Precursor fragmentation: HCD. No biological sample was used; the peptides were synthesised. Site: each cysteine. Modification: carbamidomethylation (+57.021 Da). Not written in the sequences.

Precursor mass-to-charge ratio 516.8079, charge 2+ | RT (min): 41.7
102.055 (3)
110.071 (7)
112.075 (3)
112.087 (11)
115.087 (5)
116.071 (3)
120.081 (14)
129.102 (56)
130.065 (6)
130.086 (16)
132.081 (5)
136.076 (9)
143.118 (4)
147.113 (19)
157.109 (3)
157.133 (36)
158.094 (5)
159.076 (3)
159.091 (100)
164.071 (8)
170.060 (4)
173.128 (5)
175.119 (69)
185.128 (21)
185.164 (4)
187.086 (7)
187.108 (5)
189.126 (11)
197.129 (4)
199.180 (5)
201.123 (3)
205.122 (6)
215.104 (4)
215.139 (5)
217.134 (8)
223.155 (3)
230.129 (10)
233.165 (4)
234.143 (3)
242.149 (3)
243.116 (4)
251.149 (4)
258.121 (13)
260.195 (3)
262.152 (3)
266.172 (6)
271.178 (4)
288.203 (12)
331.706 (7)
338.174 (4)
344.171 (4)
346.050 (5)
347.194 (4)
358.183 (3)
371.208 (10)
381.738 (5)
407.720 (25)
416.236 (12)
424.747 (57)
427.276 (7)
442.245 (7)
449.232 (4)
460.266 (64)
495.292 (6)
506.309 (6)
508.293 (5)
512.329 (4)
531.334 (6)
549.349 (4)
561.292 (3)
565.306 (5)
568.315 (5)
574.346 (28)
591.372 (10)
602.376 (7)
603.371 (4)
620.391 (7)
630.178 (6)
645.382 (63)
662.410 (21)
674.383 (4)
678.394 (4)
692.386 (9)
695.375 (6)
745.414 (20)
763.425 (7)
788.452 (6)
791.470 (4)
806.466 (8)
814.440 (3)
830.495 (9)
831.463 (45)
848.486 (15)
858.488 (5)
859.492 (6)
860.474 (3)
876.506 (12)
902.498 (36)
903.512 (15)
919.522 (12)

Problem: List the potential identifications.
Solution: LAWAFRLR (near certain, 99%)

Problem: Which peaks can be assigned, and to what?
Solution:
immonium R-17 112.087
immonium F 120.081
y(1)-18 157.109
a(2) 157.133
y(1)-17 158.094
immonium W 159.091
y(1) 175.119
b(2) 185.128
int AW-28 230.129
int AW 258.121
y(2)-17 271.178
y(2) 288.203
y(5)^2 331.706
b(3) 371.208
y(6)-17^2 416.236
y(6)^2 424.747
y(3)-17 427.276
b(4) 442.245
y(7)^2 460.266
prec-17^2 508.293
int WAFR 561.292
y(4)-17 574.346
y(4) 591.372
y(5)-17 645.382
y(5) 662.410
b(6) 745.414
y(6)-17 831.463
y(6) 848.486
y(7)-17 902.498
y(7) 919.522

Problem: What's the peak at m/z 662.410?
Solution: The ion at m/z 662.410 is y(5), corresponding to the last 5 residues (AFRLR), charge 1+.